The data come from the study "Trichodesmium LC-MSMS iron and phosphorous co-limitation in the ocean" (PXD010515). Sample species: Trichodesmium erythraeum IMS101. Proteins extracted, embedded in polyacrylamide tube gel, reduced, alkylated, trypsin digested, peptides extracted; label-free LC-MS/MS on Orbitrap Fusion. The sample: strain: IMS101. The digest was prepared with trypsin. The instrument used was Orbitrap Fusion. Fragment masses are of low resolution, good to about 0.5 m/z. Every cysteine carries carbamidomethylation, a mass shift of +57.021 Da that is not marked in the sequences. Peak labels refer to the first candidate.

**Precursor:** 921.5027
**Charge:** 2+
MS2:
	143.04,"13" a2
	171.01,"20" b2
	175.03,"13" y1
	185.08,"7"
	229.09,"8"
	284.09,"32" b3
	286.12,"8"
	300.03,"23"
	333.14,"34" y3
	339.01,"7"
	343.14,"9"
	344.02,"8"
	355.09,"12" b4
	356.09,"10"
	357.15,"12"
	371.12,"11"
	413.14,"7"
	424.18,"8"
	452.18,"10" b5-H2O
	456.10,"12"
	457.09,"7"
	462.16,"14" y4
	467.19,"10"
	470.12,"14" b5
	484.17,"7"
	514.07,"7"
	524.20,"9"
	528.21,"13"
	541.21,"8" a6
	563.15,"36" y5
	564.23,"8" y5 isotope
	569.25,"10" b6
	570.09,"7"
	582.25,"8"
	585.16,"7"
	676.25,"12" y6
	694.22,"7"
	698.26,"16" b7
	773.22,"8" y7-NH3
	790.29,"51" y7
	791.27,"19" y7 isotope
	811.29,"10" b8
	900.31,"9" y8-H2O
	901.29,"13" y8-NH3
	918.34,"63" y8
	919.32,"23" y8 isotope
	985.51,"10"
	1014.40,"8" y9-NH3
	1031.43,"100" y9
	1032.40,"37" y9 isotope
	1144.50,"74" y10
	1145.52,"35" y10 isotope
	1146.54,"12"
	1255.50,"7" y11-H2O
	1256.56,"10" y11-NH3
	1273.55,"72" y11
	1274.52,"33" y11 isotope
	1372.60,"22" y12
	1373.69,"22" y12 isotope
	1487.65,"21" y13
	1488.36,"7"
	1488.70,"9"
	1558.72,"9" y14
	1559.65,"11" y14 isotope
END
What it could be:
1. GILADVELLQNITEGTR, 0.99
Monoisotopic mass: 1840.9894 Da; Precursor error: +0.8 ppm; Share of listed intensity explained: 78%; Cleavages seen: 14 of 16; Protein: magnesium chelatase (Tery_3224, Q10ZI2); Residues whose order the peaks leave open: G1-I2, G15-T16